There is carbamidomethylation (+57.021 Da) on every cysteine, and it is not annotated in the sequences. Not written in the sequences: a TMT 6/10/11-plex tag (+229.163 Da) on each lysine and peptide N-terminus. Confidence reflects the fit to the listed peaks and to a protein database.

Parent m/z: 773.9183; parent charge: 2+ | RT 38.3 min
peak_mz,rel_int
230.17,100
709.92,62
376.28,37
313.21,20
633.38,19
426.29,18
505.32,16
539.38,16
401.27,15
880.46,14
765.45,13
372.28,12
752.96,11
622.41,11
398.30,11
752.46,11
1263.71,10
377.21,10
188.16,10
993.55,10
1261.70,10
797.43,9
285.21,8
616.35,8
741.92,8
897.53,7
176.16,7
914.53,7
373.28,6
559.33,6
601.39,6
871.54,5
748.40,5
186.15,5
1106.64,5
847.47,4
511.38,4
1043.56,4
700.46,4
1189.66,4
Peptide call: M[Oxidation]ILM[Oxidation]YEEK
Assignment confidence: good, 90%
Close rivals: none in contention
Calculated mass: 1545.8188 Da
Error: +2.1 ppm
Intensity explained: 45%
Bond coverage: 4 of 7
Measured neutral mass: 1545.822 Da
Peaks accounted for:
230.17,intact tag
376.28,y1
377.21,b1
426.29,b2-64
505.32,y2
539.38,b3-64
616.35,y3-18
741.92,precursor-64^2+
797.43,y4
880.46,y5-64
993.55,y6-64
1106.64,y7-64

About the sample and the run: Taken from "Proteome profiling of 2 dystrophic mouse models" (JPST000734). Source organism: Mus musculus. Sample details: strain: C57BL/6 background; material: tibialis anterior muscle; health: mixed: healthy and Duchenne muscular dystrophy models; time: 80 weeks of age; multiplexed genotypes: wild type, mdx, mdx52 (3 mice each); fraction: IEF fraction 61. Digestion enzyme: trypsin. Acquisition details: instrument Q Exactive, fragmentation HCD.